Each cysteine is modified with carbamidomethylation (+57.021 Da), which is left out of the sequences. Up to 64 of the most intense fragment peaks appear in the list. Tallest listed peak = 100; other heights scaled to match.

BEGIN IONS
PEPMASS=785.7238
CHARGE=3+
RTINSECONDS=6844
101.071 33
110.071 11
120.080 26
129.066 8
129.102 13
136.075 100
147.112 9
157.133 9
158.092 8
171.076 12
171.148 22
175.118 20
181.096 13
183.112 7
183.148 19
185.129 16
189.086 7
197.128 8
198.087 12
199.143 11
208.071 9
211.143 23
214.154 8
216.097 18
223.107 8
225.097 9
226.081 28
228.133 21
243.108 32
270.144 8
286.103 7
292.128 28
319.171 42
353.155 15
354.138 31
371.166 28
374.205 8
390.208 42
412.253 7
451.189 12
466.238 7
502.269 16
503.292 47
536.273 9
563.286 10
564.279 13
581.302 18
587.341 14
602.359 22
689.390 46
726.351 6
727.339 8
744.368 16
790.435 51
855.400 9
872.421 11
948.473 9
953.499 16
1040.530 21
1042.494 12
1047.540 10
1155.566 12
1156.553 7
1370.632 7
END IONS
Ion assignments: 101.071 -> a1; 129.066 -> internal AG; 136.075 -> imm(Y); 157.133 -> internal LA-CO; 158.092 -> y1-NH3; 171.076 -> internal TS-H2O; 175.118 -> y1; 183.148 -> internal PL-CO; 185.129 -> internal LA; 189.086 -> internal TS; 198.087 -> internal NT-H2O; 211.143 -> internal PL; 216.097 -> internal NT; 225.097 -> b2-H2O; 226.081 -> b2-NH3; 228.133 -> internal IN; 243.108 -> b2; 292.128 -> internal YQ; 319.171 -> y3; 353.155 -> b3-H2O; 354.138 -> b3-NH3; 371.166 -> b3; 374.205 -> internal PLY; 390.208 -> y4; 451.189 -> b4-NH3; 503.292 -> y5; 563.286 -> b5-H2O; 564.279 -> b5-NH3; 581.302 -> b5; 602.359 -> y6; 689.390 -> y7; 726.351 -> b6-H2O; 727.339 -> b6-NH3; 744.368 -> b6; 790.435 -> y8; 855.400 -> b7-NH3; 872.421 -> b7; 953.499 -> y9; 1040.530 -> y10; 1155.566 -> y11
Putative peptide: QNQPLYQINTDSYTSVLAGSR
Confidence: firm, 99%
Alternatives: none found
Modified residues: none | Monoisotopic mass: 2354.1503 Da | Bond coverage: 15 of 20 | Residues the ladder does not order: Q1-N2, P4-L5, I8-T10, G19-S20

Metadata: Proteolytic enzyme: trypsin. Measured on Q Exactive (HCD).